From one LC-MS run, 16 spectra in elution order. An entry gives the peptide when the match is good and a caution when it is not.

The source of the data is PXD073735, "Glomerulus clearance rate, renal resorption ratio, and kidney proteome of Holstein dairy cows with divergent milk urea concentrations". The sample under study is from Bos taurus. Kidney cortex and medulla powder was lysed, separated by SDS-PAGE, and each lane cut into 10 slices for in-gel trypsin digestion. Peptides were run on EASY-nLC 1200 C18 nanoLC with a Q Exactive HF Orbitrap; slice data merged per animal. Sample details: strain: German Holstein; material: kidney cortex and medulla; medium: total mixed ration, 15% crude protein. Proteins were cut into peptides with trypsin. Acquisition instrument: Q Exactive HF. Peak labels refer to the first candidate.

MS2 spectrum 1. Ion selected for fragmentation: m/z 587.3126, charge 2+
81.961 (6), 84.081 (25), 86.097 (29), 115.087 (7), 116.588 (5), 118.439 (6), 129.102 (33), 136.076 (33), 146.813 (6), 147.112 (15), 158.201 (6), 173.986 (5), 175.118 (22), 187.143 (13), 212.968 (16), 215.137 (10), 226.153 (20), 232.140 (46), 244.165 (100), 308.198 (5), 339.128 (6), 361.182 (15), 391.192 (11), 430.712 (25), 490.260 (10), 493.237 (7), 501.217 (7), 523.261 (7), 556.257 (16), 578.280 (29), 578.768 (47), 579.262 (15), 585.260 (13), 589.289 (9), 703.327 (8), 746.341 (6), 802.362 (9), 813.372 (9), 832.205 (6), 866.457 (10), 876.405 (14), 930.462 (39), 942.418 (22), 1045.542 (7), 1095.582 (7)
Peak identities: 84.081 [immonium K-NH3], 86.097 [immonium L/I], 129.102 [y1-H2O], 147.112 [y1], 226.153 [b2], 244.165 [y2], 523.261 [y9^2], 866.457 [b8-CH4SO], 930.462 [b8], 1045.542 [y9]
Top hit: KPLLEM[Oxidation]SDPK
Match confidence: good
Error: -0.4 ppm; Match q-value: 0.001; Protein: Ribosome-releasing factor 2, mitochondrial (GFM2, A6QNM2); Protein positions: 259-268

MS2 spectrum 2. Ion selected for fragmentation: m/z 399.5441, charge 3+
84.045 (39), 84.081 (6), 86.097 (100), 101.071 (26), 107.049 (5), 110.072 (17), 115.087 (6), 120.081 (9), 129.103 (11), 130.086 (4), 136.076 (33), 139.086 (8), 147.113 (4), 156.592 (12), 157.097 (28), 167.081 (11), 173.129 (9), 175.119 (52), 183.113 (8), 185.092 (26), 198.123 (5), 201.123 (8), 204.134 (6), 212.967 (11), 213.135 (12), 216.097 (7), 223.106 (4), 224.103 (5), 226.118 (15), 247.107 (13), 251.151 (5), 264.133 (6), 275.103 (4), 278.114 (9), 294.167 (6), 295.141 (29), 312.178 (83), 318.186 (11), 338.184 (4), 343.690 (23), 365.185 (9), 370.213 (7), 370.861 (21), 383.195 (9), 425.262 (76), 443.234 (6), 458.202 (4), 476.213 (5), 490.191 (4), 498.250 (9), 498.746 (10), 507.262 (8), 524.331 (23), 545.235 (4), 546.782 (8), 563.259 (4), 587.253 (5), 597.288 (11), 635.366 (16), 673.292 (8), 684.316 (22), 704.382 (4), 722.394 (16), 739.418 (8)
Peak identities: 84.045 [immonium E-H2O], 86.097 [immonium L/I], 110.072 [immonium H], 156.592 [y2^2], 175.119 [y1], 213.135 [y3^2], 294.167 [y2-H2O], 312.178 [y2], 425.262 [y3], 524.331 [y4], 673.292 [b6]
Top hit: GNVEWSVLHR
Match confidence: good
Error: +0.6 ppm; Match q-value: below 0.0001; Protein: Polyglutamine-binding protein 1 (PQBP1, A0AAF7A6E5); Protein positions: 36-45

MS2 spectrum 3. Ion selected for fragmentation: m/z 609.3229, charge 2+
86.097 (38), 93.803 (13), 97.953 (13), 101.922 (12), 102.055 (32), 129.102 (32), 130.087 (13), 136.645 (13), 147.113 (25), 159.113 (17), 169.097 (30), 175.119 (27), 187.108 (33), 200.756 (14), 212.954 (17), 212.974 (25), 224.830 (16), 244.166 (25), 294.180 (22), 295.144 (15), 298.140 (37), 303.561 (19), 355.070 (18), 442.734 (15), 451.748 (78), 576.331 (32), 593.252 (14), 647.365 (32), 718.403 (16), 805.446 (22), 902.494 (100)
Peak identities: 86.097 [immonium L/I], 102.055 [immonium E], 129.102 [y1-H2O], 130.087 [y1-NH3], 147.113 [y1], 159.113 [a2], 169.097 [b2-H2O], 187.108 [b2], 298.140 [b3-H2O], 451.748 [y10^2], 576.331 [y6], 647.365 [y7], 718.403 [y8], 805.446 [y9], 902.494 [y10]
Top hit: VSEPSAAAGTSLK
Match confidence: firm
Error: +1.1 ppm; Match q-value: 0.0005

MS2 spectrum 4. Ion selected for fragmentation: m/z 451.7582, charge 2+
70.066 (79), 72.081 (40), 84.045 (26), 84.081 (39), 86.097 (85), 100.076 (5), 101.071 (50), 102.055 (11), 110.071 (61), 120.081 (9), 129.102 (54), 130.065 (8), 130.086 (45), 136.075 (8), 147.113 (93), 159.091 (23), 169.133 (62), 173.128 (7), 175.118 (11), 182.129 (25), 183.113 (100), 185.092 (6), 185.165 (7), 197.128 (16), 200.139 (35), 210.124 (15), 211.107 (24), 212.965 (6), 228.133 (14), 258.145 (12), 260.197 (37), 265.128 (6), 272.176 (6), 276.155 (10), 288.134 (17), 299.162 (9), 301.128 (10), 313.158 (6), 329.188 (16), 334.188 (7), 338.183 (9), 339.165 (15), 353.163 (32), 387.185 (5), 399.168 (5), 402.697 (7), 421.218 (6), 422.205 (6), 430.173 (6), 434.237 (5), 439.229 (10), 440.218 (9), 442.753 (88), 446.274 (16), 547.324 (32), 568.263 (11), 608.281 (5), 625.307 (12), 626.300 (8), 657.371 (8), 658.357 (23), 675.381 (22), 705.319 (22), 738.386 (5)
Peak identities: 72.081 [immonium V], 84.045 [immonium Q-NH3], 84.081 [immonium K-NH3], 86.097 [immonium L/I], 101.071 [a1], 129.102 [y1-H2O], 130.086 [y1-NH3], 147.113 [y1], 159.091 [immonium W], 200.139 [a2], 210.124 [b2-H2O], 211.107 [b2-NH3], 228.133 [b2], 260.197 [y2], 288.134 [int. TW], 329.188 [y5-H2O^2], 338.183 [b3-H2O], 339.165 [b3-NH3], 439.229 [b4-H2O], 440.218 [b4-NH3], 442.753 [prec-H2O^2], 446.274 [y3], 547.324 [y4], 625.307 [b5-H2O], 657.371 [y5-H2O], 658.357 [y5-NH3], 675.381 [y5], 738.386 [b6-H2O]
Top hit: QVQTWIK
Match confidence: firm
Error: -0.3 ppm; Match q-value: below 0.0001; Protein: Acyl-CoA dehydrogenase family member 10 (LOC511425, A0AAA9TJ26); Protein positions: 487-493

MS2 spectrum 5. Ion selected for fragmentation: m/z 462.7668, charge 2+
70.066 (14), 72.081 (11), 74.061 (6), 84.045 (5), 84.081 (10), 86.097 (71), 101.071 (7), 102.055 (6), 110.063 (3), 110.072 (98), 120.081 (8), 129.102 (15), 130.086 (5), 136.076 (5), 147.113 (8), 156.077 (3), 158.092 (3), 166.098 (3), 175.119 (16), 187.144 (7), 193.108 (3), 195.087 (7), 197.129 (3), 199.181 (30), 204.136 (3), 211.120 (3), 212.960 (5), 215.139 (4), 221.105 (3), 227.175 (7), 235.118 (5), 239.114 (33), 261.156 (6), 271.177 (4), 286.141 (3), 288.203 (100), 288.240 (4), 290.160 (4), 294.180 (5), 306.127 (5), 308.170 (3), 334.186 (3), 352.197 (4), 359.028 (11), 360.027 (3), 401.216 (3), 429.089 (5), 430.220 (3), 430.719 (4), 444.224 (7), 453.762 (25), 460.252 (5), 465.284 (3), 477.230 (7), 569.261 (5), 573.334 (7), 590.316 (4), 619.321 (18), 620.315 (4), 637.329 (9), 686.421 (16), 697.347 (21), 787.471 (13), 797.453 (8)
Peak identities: 74.061 [immonium T], 86.097 [immonium L/I], 110.072 [immonium H], 158.092 [y1-NH3], 175.119 [y1], 187.144 [int. TL-CO], 197.129 [int. TL-H2O], 199.181 [int. LI-CO], 211.120 [a2], 215.139 [int. TL], 221.105 [b2-H2O], 227.175 [int. LI], 239.114 [b2], 271.177 [y2-NH3], 286.141 [int. IGD], 288.203 [y2], 334.186 [b3-H2O], 352.197 [b3], 453.762 [prec-H2O^2], 460.252 [y4], 465.284 [b4], 573.334 [y5], 619.321 [b6-H2O], 637.329 [b6], 686.421 [y6], 787.471 [y7]
Top hit: HTLIGDIR
Match confidence: firm
Error: +0.2 ppm; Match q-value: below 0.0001; Protein: Ethanolamine-phosphate phospho-lyase (ETNPPL, Q5E9S4); Protein positions: 354-361

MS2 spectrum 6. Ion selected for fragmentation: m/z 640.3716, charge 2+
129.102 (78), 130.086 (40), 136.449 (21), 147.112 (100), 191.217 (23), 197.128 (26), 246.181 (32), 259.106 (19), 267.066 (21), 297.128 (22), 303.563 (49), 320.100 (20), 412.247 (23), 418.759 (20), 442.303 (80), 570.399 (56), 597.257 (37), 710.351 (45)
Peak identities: 129.102 [y1-H2O], 130.086 [y1-NH3], 147.112 [y1], 197.128 [a2], 246.181 [y2], 259.106 [int. SGN], 442.303 [y4], 570.399 [y5], 597.257 [b6], 710.351 [b7]
Top hit: [Gln->pyro-Glu]-QLSGNNIKPVVK
Match confidence: good
Error: -0.7 ppm; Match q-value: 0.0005; Protein: Myoferlin (MYOF, F1N3I4); Protein positions: 209-220

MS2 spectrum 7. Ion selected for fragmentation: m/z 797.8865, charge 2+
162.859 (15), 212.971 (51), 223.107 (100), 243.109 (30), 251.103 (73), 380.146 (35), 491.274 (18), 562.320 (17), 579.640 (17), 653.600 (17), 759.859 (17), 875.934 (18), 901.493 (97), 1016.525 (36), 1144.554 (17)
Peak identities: 223.107 [a2], 251.103 [b2], 380.146 [b3], 562.320 [y6], 901.493 [y9], 1016.525 [y10]
Top hit: SYEAQDPEIASLSGK
Match confidence: good
Error: +3.9 ppm; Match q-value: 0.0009

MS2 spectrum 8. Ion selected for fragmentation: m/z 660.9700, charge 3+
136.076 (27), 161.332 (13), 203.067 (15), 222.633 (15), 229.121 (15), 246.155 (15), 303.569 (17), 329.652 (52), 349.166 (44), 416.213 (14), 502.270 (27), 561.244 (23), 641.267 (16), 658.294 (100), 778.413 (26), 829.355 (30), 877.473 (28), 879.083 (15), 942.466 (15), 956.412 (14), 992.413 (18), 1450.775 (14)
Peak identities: 136.076 [immonium Y], 203.067 [int. DS], 229.121 [b2], 329.652 [y5^2], 349.166 [y2], 561.244 [y4], 641.267 [y5-NH3], 658.294 [y5], 829.355 [y7]
Top hit: IDSAATSTYELGNPPDC[Propionamide]R
Match confidence: good
Error: -0.7 ppm; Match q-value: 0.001; Protein: Low molecular weight phosphotyrosine protein phosphatase (ACP1, Q3SZ94); Protein positions: 42-59

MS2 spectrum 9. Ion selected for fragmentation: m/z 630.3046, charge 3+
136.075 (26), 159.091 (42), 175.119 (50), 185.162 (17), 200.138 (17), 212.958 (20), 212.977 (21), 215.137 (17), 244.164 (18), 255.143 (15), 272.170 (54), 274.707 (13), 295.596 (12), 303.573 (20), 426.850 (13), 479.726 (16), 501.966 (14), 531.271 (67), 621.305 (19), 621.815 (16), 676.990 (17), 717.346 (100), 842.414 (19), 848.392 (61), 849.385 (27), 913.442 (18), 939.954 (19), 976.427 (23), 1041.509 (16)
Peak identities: 159.091 [immonium W], 175.119 [y1], 200.138 [b2], 255.143 [y2-NH3], 272.170 [y2], 531.271 [y4], 717.346 [y5], 842.414 [b9], 848.392 [y6], 849.385 [b16-NH3^2], 913.442 [b10], 976.427 [y7], 1041.509 [b11]
Top hit: KAPSVMNGGAQMWMQPR
Match confidence: firm
Error: +0.7 ppm; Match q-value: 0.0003; Protein: Na(+)/H(+) exchange regulatory cofactor NHE-RF3 (PDZK1, Q3T0X8); Protein positions: 117-133

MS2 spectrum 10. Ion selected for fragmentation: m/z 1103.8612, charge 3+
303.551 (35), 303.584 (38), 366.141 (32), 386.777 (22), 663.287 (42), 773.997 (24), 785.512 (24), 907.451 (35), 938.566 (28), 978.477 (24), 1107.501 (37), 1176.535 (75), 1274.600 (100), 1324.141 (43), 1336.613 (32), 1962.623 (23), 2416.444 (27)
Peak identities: 663.287 [b6], 907.451 [y8], 978.477 [y9], 1107.501 [y10], 1176.535 [y21^2], 1274.600 [y23^2], 1324.141 [y24^2], 1336.613 [y12]
Top hit: FSEAEVVPVPVKDM[Oxidation]ETAQTQEATSEDSQLK
Match confidence: tentative

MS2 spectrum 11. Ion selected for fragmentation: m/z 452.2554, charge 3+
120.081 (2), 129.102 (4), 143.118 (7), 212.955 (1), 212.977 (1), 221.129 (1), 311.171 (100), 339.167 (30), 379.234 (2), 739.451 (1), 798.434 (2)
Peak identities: 129.102 [y1-H2O], 311.171 [y5^2]
Top hit: QPPNAILKTC[Propionamide]AK
Match confidence: tentative

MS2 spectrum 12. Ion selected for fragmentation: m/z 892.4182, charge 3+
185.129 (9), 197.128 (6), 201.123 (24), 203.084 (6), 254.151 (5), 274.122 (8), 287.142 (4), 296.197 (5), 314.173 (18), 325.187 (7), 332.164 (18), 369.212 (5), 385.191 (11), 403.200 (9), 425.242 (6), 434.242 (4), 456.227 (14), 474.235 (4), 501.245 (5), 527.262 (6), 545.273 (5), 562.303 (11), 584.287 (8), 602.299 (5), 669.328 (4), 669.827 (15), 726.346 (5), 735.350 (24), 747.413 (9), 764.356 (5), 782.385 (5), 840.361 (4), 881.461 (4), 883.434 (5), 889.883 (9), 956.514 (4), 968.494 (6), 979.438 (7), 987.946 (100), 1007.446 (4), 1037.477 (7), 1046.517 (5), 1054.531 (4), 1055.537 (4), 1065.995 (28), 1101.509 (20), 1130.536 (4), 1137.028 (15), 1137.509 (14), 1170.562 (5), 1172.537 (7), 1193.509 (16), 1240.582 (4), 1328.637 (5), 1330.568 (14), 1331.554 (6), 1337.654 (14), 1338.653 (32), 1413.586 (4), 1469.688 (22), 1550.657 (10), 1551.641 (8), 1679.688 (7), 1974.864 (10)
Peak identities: 197.128 [int. VP], 201.123 [b2], 203.084 [int. MA], 254.151 [int. GVP], 274.122 [int. MAA], 296.197 [int. VPV], 325.187 [int. AGVP], 332.164 [b3], 385.191 [b4-H2O], 403.200 [b4], 425.242 [int. PVVE], 434.242 [y3], 456.227 [b5-H2O], 474.235 [b5], 527.262 [b6-H2O], 545.273 [b6], 562.303 [y4], 584.287 [b7-H2O], 602.299 [b7], 764.356 [y6], 840.361 [y14^2], 889.883 [y15^2], 979.438 [y17-NH3^2], 987.946 [y17^2], 1007.446 [y8], 1037.477 [y18^2], 1065.995 [y19^2], 1101.509 [y20^2], 1137.028 [y21^2], 1172.537 [y22^2], 1193.509 [y10], 1330.568 [y11], 1550.657 [y13], 1679.688 [y14], 1974.864 [y17]
Top hit: SIMAAAGVPVVEGYHGEDQSDQC[Propionamide]LK
Match confidence: firm
Error: -1.5 ppm; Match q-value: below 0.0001; Protein: Methylcrotonoyl-CoA carboxylase subunit alpha, mitochondrial (MCCC1, E1BGC1); Protein positions: 192-216
Likely interfering peptide: LAEMPADSGYPAYLGAR, charge 2, m/z 891.43; its peaks: 185.129 [b2], 314.173 [b3], 747.413 [y7], 1054.531 [y10], 1337.654 [y13]

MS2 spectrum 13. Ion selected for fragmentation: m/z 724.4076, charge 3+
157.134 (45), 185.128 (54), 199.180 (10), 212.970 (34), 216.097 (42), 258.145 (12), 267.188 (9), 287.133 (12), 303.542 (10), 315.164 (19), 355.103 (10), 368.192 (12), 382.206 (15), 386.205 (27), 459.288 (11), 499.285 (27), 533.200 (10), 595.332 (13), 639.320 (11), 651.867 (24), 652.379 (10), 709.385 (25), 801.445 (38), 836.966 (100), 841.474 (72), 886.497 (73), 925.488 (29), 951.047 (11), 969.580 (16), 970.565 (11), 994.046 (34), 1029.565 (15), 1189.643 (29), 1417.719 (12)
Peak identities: 157.134 [a2], 185.128 [b2], 216.097 [int. SQ], 258.145 [y2-NH3], 287.133 [int. ASQ], 315.164 [int. SQV], 382.206 [b4-H2O], 386.205 [int. ASQV], 459.288 [y4], 499.285 [b5], 595.332 [y11^2], 651.867 [y12^2], 709.385 [y13^2], 801.445 [y15^2], 836.966 [y16^2], 841.474 [y8], 886.497 [y17^2], 969.580 [y9], 994.046 [y19^2], 1029.565 [y20^2], 1189.643 [y11]
Top hit: IASQVAALDLGYKPGVEAIQK
Match confidence: firm
Error: +0.6 ppm; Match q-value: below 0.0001; Protein: NADH-ubiquinone oxidoreductase 75 kDa subunit, mitochondrial (NDUFS1, P15690); Protein positions: 519-539

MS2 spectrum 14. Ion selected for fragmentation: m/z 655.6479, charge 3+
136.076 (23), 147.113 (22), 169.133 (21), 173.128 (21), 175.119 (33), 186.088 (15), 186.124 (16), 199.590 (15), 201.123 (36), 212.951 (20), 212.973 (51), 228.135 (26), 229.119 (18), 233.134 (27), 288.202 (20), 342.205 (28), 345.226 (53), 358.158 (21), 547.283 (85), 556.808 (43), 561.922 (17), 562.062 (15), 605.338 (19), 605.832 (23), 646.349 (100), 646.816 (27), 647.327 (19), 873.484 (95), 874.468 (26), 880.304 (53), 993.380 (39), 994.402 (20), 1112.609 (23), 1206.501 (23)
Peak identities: 175.119 [y1], 186.088 [int. AN], 201.123 [int. DL-CO], 228.135 [int. GGL], 229.119 [int. DL], 288.202 [y2], 345.226 [y3], 547.283 [y5], 646.349 [y6], 873.484 [y9], 880.304 [b8], 993.380 [b9], 1206.501 [b12]
Top hit: DDDPHANDLVGGLVSDGLR
Match confidence: firm
Error: -0.9 ppm; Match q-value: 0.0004; Protein: Phosphodiesterase (PDE8A, A0A3Q1M3R2); Protein positions: 439-457

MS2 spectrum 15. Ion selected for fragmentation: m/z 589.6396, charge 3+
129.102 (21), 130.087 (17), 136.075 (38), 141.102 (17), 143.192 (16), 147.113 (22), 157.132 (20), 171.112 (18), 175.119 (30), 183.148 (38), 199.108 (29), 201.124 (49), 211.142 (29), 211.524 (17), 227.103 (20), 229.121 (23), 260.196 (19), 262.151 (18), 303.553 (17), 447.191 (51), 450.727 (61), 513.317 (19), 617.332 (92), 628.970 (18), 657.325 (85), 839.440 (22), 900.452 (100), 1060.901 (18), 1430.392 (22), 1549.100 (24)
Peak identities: 129.102 [y1-H2O], 130.087 [y1-NH3], 147.113 [y1], 183.148 [int. PI-CO], 199.108 [int. EP-CO], 211.142 [int. PI], 227.103 [int. EP], 260.196 [y2], 447.191 [b4], 450.727 [y8^2], 617.332 [y5], 657.325 [b6], 900.452 [y8]
Top hit: VM[Oxidation]AEPIPLPADPMELK
Match confidence: good
Error: -1.4 ppm; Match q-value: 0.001; Protein: SURF1-like protein (SURF1, A0AAA9TQL6); Protein positions: 105-120

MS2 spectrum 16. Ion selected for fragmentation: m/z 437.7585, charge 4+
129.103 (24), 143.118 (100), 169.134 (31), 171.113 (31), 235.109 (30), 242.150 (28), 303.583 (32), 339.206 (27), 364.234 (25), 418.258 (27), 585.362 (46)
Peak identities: 129.103 [y1-H2O], 143.118 [a2], 171.113 [b2], 235.109 [int. AY], 242.150 [b3], 339.206 [b4], 364.234 [int. LHI], 418.258 [y7^2], 585.362 [y5]
Top hit: GLAPVQAYLHIPDIIK
Match confidence: good
Error: +0.9 ppm; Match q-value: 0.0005